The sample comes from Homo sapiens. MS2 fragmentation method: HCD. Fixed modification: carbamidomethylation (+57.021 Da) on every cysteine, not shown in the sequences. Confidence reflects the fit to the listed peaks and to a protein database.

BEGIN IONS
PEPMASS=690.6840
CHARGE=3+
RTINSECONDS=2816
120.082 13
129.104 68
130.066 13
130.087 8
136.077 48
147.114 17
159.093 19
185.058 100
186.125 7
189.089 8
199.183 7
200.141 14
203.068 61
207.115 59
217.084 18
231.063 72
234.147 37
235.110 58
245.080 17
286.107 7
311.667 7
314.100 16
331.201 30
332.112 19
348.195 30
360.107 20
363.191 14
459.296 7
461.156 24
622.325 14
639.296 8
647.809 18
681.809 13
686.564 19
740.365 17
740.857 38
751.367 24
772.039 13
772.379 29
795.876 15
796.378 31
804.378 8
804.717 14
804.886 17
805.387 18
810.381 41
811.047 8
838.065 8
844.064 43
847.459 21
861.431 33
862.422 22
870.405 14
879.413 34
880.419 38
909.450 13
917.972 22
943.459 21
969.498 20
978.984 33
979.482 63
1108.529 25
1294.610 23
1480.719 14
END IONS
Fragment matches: y1-H2O = 129.104; y1-NH3 = 130.087; Imm-Y = 136.077; y1 = 147.114; Imm-W = 159.093; y2 = 234.147; y5^2+ = 311.667; y3 = 363.191; y5 = 622.325; y10-NH3^2+ = 639.296; y10^2+ = 647.809; y12^2+ = 740.365; y6 = 751.367; y14-H2O^2+ = 870.405; y14^2+ = 879.413; y7 = 880.419; y15^2+ = 943.459; y16^2+ = 978.984; y8 = 979.482; y9 = 1108.529; y10 = 1294.610
Suggested sequence: IAKYDGKWEVEEMKESK 0.99
Molecular formula: C92H144N22O30S; Calculated monoisotopic mass: 2069.0139 Da; Protein match: Calnexin (CANX, P27824); Position in protein: 97-113; Order taken from the database: Y4-D5, G6-K7, M13-K14